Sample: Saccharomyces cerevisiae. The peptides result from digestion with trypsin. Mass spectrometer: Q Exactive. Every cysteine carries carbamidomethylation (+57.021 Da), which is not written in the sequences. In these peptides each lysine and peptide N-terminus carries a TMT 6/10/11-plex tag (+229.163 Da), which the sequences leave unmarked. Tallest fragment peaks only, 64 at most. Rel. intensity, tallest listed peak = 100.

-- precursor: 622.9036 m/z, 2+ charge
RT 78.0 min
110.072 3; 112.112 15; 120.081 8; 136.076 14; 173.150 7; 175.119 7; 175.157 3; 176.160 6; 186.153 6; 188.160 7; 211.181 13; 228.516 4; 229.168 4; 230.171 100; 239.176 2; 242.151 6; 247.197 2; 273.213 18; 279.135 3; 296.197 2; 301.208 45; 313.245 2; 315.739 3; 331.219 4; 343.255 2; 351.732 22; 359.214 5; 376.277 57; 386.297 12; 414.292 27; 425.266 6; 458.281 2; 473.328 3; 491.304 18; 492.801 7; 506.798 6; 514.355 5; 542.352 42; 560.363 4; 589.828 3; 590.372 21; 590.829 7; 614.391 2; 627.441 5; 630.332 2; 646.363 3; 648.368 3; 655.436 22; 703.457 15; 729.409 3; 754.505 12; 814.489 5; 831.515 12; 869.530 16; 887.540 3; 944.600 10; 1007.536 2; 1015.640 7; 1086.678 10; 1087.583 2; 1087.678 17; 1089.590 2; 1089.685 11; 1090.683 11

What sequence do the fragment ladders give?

The neutral mass is 1243.793 Da for the 2+ precursor at m/z 622.9036.

y ladder, read from the C-terminal end, beginning with water plus a proton (19.018):
y1 376.277: +357.259 = K(+229.16)
y2 491.304: +115.027 = D
y3 590.372: +99.068 = V
y4 703.457: +113.085 = L/I
y5 831.515: +128.058 = Q
y6 944.600: +113.085 = L/I
The gap from the last y ion to the whole peptide (MH+) is 300.20, which corresponds to A with the terminal +229.16

b ladder, read from the N-terminal end, beginning with a proton (1.007):
b1 301.208: +300.201 = A with the terminal +229.16
b2 414.292: +113.084 = L/I
b3 542.352: +128.060 = Q
b4 655.436: +113.084 = L/I
b5 754.505: +99.069 = V
b6 869.530: +115.025 = D
Going from the last b ion to the whole peptide (MH+ minus water): 357.26 = K(+229.16)

The peptide AIQIVDK is the match, with a theoretical mass of 1243.791 Da. Telling L from I takes more than these masses.

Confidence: 99%
Assignments:
- 376.28: y1+
- 491.30: y2+
- 590.37: y3+
- 703.46: y4+
- 831.52: y5+
- 944.60: y6+
- 301.21: b1+
- 414.29: b2+
- 542.35: b3+
- 655.44: b4+
- 754.51: b5+
- 869.53: b6+
- 814.49: y5-NH3+
- 273.21: a1+
- 386.30: a2+
- 514.36: a3+
- 627.44: a4+
- 614.39: precursor-NH3++
- 242.15: IQ internal
- 230.17: intact tag